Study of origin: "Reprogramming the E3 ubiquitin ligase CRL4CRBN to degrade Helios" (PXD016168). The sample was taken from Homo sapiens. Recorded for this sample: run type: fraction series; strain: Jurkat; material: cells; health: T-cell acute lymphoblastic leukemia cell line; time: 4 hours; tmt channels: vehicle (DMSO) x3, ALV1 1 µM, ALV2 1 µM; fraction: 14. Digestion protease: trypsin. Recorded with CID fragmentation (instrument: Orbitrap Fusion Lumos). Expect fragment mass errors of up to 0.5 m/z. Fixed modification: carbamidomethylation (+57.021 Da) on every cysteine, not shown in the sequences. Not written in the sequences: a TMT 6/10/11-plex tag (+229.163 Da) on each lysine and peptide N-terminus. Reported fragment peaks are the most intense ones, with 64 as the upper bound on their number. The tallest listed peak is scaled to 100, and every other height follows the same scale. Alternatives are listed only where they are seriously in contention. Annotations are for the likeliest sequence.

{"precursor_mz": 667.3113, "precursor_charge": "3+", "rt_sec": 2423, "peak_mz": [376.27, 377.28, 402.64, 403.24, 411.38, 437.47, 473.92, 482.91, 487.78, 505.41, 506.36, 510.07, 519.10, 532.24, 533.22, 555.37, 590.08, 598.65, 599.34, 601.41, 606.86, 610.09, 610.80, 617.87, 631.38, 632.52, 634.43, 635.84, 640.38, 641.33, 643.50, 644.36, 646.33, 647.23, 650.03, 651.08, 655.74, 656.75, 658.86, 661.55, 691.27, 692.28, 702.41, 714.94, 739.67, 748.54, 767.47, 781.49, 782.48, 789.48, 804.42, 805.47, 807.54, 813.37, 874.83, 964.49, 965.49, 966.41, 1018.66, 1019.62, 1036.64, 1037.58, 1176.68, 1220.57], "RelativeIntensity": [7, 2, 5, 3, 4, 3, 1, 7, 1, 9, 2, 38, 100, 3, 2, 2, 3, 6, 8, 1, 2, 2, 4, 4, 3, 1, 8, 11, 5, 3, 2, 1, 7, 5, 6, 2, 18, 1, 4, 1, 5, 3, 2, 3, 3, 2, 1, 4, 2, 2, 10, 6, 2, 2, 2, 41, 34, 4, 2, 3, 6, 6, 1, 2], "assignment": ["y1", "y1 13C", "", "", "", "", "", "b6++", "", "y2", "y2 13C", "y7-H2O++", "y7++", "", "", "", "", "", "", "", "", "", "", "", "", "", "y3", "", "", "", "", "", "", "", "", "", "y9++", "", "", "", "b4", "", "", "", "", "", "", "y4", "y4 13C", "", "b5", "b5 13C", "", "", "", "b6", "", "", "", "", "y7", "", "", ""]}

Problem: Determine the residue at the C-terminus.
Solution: Lysine, symbol K.

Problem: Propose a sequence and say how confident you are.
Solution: ECGDLCPGTM(+15.99)EEK
How sure: very high

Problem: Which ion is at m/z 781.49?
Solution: That's y4 at m/z 781.49, in other words the last 4 residues (MEEK), charge 1+.